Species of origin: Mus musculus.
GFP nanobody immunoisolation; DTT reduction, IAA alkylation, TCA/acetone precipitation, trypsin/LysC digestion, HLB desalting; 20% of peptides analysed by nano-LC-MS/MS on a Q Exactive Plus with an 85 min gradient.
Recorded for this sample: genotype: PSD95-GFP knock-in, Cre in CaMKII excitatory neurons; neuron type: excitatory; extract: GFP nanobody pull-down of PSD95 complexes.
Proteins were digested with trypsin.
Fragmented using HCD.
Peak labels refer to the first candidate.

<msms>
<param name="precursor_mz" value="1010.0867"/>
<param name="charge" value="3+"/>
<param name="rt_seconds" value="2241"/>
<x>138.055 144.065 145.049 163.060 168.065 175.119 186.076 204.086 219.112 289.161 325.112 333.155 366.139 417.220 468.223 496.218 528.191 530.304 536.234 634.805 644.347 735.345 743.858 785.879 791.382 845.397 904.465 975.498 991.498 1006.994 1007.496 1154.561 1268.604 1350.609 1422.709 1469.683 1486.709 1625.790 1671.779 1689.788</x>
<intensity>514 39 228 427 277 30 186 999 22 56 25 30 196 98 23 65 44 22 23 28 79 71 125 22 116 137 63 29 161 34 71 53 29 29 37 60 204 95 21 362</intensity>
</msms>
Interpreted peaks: 138.055: HexNAc fragment oxonium, 144.065: HexNAc fragment oxonium, 168.065: HexNAc-2H2O oxonium, 175.119: y1, 186.076: HexNAc-H2O oxonium, 204.086: HexNAc oxonium, 219.112: b2, 289.161: y2, 333.155: b3, 366.139: HexHexNAc oxonium, 417.220: y3, 468.223: a4, 496.218: b4, 528.191: Hex2HexNAc oxonium, 530.304: y4, 634.805: y10^2, 644.347: y5, 743.858: Y0^2, 791.382: y6, 845.397: Y1^2, 904.465: y7, 991.498: y8, 1154.561: y9, 1268.604: y10, 1486.709: Y0, 1689.788: Y1
Proposed peptide: FAN(HexNAc2Hex7)YSIM(ox)NLQNR isolated at M+1 [0.90]
PTMs: an N-glycan of composition HexNAc2Hex7 on N3 and oxidation on M7
Formula: C122H195N21O65S
Theoretical neutral mass: 3026.2320 Da
Explained intensity: 77%
Protein match: Glutamate receptor ionotropic, NMDA 1 (Grin1, P35438)
Protein positions: 348-359
Taxon: Mus musculus
Residues the ladder does not order: F1-A2